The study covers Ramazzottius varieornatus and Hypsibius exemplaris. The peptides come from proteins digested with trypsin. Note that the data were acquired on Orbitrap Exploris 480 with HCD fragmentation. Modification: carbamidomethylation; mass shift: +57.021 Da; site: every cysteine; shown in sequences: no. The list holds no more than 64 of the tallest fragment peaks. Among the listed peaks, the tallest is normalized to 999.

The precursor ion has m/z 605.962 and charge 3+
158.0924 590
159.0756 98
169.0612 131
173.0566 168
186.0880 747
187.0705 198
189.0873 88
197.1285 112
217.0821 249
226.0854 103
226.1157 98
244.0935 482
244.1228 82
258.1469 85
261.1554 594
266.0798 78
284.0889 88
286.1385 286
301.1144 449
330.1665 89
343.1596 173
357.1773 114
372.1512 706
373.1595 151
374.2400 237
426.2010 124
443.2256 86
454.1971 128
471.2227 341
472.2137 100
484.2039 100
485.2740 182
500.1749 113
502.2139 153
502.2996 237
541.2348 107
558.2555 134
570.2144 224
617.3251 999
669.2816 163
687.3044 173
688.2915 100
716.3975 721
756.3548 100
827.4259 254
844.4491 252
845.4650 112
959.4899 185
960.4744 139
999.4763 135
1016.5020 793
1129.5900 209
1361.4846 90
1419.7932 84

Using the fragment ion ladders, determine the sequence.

For the precursor at m/z 605.962 in charge state 3+, the neutral mass is 1814.864 Da.

From a start of water plus a proton (19.018), the y ions read from the C-terminal end:
y2 261.1554: +242.1376 = a mass that would fit E + L/I, or K + N
y3 374.2400: +113.0846 = L/I
y4 502.2996: +128.0596 = Q
y5 617.3251: +115.0255 = D
y6 716.3975: +99.0724 = V
y7 844.4491: +128.0516 = Q
y8 959.4899: +115.0408 = D
y9 1016.5020: +57.0121 = G
y10 1129.5900: +113.0880 = L/I
MH+ - last y ion: 686.28 = a stretch that the mass alone does not identify

The b series goes from the N-terminus, and its starting value is a proton (1.007):
b2 186.0880: +185.0807 = a mass that would fit A + N, or G + Q
b3 301.1144: +115.0264 = D
b4 372.1512: +71.0368 = A
b5 471.2227: +99.0715 = V
b6 558.2555: +87.0328 = S
b7 687.3044: +129.0489 = E

Result: [185.0807 Da]DAVSELGDQVDQL[242.1376 Da], incomplete where a mass is shown. Each L may be isoleucine.

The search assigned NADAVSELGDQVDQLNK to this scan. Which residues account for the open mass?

NA weighs 185.080, for the gap of 185.0807.
NK weighs 242.138, for the gap of 242.1376.
Its calculated mass is 1814.865 Da, and the precursor gives 1814.864.

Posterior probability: 0.99
Annotation: 617.3251 y5, 1016.5020 y9, 186.0880 b2, 716.3975 y6, 372.1512 b4, 261.1554 y2, 158.0924 a2, 244.0935 int DQ, 301.1144 b3, 471.2227 b5, 286.1385 int DAV, 827.4259 y7-NH3, 844.4491 y7, 217.0821 int SE, 374.2400 y3, 502.2996 y4, 1129.5900 y10, 187.0705 int AD, 959.4899 y8, 485.2740 y4-NH3, 343.1596 int DQV, 687.3044 b7, 173.0566 int GD, 669.2816 b7-H2O, 999.4763 y9-NH3, 558.2555 b6, 169.0612 b2-NH3, 454.1971 b5-NH3, 357.1773 int DQL, 541.2348 b6-NH3, 159.0756 int AD-CO, 330.1665 int SEL, 284.0889 b3-NH3, 189.0873 int SE-CO, 443.2256 a5, 258.1469 int AVS